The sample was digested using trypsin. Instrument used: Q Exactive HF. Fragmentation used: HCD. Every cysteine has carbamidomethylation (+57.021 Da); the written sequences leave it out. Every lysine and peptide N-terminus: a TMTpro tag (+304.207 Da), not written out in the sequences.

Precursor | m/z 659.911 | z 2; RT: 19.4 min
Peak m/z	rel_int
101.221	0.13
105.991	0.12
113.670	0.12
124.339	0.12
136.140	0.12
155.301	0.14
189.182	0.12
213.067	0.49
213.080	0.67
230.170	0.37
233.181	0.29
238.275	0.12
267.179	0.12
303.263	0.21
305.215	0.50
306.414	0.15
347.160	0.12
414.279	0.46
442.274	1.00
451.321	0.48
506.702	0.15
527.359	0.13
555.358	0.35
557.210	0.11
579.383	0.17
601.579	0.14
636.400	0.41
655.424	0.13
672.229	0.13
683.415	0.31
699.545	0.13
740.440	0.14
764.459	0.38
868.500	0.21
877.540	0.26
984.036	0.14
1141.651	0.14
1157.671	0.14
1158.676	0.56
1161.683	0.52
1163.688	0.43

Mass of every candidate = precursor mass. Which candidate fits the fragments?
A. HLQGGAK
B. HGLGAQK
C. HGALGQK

A: HLQGGAK. Matched b and y ions stand at 10 for A, 6 for B and 8 for C.

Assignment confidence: 98%
Peak identities:
451.321	y1
579.383	y3
636.400	y4
764.459	y5
877.540	y6
442.274	b1
555.358	b2
683.415	b3
740.440	b4
868.500	b6
414.279	a1
527.359	a2
655.424	a3
305.215	cleaved tag